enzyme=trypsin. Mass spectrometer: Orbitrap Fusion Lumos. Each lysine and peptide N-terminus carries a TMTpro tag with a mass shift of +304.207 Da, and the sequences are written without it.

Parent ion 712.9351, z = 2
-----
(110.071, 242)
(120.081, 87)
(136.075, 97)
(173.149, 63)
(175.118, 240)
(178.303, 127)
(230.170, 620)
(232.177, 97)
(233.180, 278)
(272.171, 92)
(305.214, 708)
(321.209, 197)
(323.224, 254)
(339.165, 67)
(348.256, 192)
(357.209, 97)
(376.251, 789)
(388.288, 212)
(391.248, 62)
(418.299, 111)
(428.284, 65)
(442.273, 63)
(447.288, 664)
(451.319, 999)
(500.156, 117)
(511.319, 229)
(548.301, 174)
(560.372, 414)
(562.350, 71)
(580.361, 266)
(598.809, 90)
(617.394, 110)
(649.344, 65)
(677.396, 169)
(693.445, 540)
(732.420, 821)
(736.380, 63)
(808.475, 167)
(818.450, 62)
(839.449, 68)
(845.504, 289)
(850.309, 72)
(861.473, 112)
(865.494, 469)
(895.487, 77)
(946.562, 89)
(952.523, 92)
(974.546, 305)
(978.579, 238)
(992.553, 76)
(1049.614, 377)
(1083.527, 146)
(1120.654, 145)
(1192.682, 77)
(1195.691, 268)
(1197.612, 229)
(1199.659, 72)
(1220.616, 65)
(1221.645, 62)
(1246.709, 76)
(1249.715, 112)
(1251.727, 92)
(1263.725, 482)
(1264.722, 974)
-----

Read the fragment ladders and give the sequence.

A neutral mass of 1423.856 Da follows from the precursor at m/z 712.9351 with charge 2+.

y series from the C-terminal end, starting value H2O + H+ (19.018):
y1 451.319: +432.301 = K(+304.21)
y2 580.361: +129.042 = E
y3 693.445: +113.084 = L/I
y4 808.475: +115.030 = D
y5 865.494: +57.019 = G
y6 978.579: +113.085 = L/I
y7 1049.614: +71.035 = A
The last y ion falls 375.25 short of MH+, which corresponds to A with the terminal +304.21

Take a proton (1.007) as the start and read the b series from the N-terminus:
b1 376.251: +375.244 = A with the terminal +304.21
b2 447.288: +71.037 = A
b3 560.372: +113.084 = L/I
b4 617.394: +57.022 = G
b5 732.420: +115.026 = D
b6 845.504: +113.084 = L/I
b7 974.546: +129.042 = E
Remainder from the last b ion to MH+ minus water: 432.31 = K(+304.21)

Assigned peptide AALGDLEK, theoretical mass 1423.853 Da. The masses do not tell L from I, so that choice is not read from the ladders.

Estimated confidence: very high, 99%
Assigned peaks: intact tag 305.21; a1 348.26; b1 376.25; b2 447.29; y1 451.32; b3 560.37; y2-H2O 562.35; y2 580.36; b4 617.39; y3 693.45; b5 732.42; y4 808.48; b6 845.50; y5 865.49; b7 974.55; y6 978.58; y7 1049.61